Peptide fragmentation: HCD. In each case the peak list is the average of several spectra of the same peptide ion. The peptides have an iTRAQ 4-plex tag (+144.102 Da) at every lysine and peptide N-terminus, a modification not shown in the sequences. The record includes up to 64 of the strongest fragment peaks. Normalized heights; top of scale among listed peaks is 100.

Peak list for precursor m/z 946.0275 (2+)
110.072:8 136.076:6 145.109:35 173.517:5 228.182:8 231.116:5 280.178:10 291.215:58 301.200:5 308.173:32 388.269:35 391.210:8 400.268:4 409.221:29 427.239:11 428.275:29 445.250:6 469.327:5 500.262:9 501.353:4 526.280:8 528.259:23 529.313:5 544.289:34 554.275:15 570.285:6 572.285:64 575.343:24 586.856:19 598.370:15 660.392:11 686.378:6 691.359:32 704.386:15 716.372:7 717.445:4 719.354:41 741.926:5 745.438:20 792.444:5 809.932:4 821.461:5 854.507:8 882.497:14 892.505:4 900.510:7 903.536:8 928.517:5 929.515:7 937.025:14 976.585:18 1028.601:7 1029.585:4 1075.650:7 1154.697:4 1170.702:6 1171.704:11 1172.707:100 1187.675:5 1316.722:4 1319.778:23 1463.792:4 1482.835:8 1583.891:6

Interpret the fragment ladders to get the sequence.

The precursor has m/z 946.0275 and charge 2+, which gives a neutral mass of 1890.040 Da.

Take water plus a proton (19.018) as the start and read the y series from the C-terminus:
y1 291.215: +272.197 = K(+144.10)
y2 428.275: +137.060 = H
y3 575.343: +147.068 = F
y4 704.386: +129.043 = E
y5 976.585: +272.199 = K(+144.10)
y6 1075.650: +99.065 = V
y7 1172.707: +97.057 = P
y8 1319.778: +147.071 = F
y9 1482.835: +163.057 = Y
y10 1583.891: +101.056 = T
How far from the last y ion to MH+? 307.16 = Y with the terminal +144.10

With a proton (1.007) as the starting point, the b ladder from the N-terminus reads:
b1 308.173: +307.166 = Y with the terminal +144.10
b2 409.221: +101.048 = T
b3 572.285: +163.064 = Y
b4 719.354: +147.069 = F
b(n) 1187.675: +468.321 = a gap of unknown composition
b(n) 1316.722: +129.047 = E
b(n) 1463.792: +147.070 = F
Subtracting water and the last b ion from MH+: 409.25 = a gap that may be H + K(+144.10) (this step gives no order)

The matched peptide reads YTYFPVKEFHK and has a calculated mass of 1890.041 Da.

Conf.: confident, 99%
Annotation: immonium H at 110.072, immonium Y at 136.076, intact tag at 145.109, a1 at 280.178, y1 at 291.215, b1 at 308.173, b2-18 at 391.210, b2 at 409.221, y2 at 428.275, internal PVK at 469.327, a3 at 544.289, b3-18 at 554.275, b3 at 572.285, y3 at 575.343, y7(2+) at 586.856, internal PVKE at 598.370, y8(2+) at 660.392, y4-18 at 686.378, a4 at 691.359, y4 at 704.386, b4 at 719.354, y9(2+) at 741.926, internal PVKEF at 745.438, y10(2+) at 792.444, internal PVKEFH at 882.497, precursor-18(2+) at 937.025, y5 at 976.585, y6 at 1075.650, y7-18 at 1154.697, y7 at 1172.707, b7 at 1187.675, b8 at 1316.722, y8 at 1319.778, b9 at 1463.792, y9 at 1482.835, y10 at 1583.891